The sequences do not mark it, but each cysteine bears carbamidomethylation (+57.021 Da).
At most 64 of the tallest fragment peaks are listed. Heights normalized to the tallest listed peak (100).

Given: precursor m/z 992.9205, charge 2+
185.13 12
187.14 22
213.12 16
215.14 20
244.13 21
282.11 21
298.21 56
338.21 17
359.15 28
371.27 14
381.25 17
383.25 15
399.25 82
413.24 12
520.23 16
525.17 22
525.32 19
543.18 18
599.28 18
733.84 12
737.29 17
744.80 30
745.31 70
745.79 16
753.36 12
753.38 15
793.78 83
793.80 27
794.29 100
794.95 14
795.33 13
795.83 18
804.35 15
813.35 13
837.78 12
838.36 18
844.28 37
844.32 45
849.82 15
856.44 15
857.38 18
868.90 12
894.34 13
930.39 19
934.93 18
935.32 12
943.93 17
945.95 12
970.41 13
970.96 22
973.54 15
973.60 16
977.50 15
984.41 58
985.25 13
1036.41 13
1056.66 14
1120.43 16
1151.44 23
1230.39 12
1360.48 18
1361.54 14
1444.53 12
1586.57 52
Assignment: ALLTPELDCQWDS[Phospho]DNK 70%; or none of these 30%
Precursor neutral mass: 1983.826 Da
Peaks accounted for: b(2) = 185.13; y(2)-NH3 = 244.13; b(3) = 298.21; y(3)-NH3 = 359.15; a(4) = 371.27; b(4)-H2O = 381.25; b(4) = 399.25; y(4)-H2O = 525.17; y(4) = 543.18; y(12)-H3PO4++ = 744.80; y(12)++ = 793.80; y(13)-H3PO4++ = 795.33; y(13)-H3PO4++ isotope = 795.83; y(6) = 844.28; y(13)++ = 844.32; precursor-H3PO4++ = 943.93; precursor-NH3++ = 984.41; y(9)-NH3 = 1230.39; y(10) = 1360.48; y(12) = 1586.57

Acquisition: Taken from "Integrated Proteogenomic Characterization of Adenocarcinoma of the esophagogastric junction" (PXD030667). In terms of species, the sample is from Homo sapiens. Protein cleavage by trypsin. Instrument of acquisition: autoflex.